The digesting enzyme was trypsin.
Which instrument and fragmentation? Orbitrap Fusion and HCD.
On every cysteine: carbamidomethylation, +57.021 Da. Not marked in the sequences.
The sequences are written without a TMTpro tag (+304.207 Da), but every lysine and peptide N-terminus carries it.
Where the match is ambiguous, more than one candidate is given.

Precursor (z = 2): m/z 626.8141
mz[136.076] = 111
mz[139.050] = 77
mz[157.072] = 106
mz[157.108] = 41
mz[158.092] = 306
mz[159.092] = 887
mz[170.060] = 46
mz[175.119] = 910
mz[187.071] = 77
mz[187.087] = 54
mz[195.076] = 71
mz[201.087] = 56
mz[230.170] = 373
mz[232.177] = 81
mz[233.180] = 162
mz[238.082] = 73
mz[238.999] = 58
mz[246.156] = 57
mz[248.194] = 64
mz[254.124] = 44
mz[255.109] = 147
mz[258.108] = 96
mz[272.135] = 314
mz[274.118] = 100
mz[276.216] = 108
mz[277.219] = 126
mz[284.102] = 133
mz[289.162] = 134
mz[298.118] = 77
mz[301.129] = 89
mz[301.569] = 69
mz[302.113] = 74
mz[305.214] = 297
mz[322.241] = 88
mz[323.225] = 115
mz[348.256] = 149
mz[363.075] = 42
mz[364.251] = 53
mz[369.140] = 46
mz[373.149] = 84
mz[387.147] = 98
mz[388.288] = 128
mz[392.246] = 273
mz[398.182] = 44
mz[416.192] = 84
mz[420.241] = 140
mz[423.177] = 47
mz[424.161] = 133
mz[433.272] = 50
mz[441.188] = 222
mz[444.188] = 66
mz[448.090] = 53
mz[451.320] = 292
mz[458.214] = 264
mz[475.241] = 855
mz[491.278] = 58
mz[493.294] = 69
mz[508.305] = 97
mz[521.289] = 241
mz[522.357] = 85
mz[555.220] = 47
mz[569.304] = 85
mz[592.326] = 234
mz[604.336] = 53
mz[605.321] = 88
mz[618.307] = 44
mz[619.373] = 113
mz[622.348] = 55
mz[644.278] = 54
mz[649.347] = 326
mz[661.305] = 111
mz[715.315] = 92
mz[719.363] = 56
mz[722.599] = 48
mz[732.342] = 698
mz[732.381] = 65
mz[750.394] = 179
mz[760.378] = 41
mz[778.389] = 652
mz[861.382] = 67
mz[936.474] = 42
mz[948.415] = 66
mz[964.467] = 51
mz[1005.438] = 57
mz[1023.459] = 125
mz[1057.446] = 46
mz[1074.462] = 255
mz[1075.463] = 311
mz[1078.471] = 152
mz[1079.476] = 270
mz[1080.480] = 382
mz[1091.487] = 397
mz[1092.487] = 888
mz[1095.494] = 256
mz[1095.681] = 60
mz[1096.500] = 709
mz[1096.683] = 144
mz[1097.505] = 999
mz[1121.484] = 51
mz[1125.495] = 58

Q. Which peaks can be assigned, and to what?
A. [(157.108, "y_1-H2O"), (158.092, "y_1-NH3"), (159.092, "imm W"), (175.119, "y_1"), (258.108, "internal EAG"), (272.135, "y_2-NH3"), (289.162, "y_2"), (305.214, "cleaved tag"), (364.251, "a_1"), (373.149, "internal GEW"), (392.246, "b_1"), (444.188, "internal AGEW"), (458.214, "y_3-NH3"), (475.241, "y_3"), (493.294, "a_2"), (521.289, "b_2"), (592.326, "b_3"), (618.307, "prec-NH3++"), (644.278, "y_5-NH3"), (649.347, "b_4"), (661.305, "y_5"), (715.315, "y_6-NH3"), (732.342, "y_6"), (750.394, "a_5"), (760.378, "b_5-H2O"), (778.389, "b_5"), (861.382, "y_7"), (936.474, "a_6"), (964.467, "b_6")]

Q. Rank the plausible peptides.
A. SEAGEWNR, firm, 99%

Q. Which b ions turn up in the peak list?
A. b1, b2, b3, b4, b5 and b6.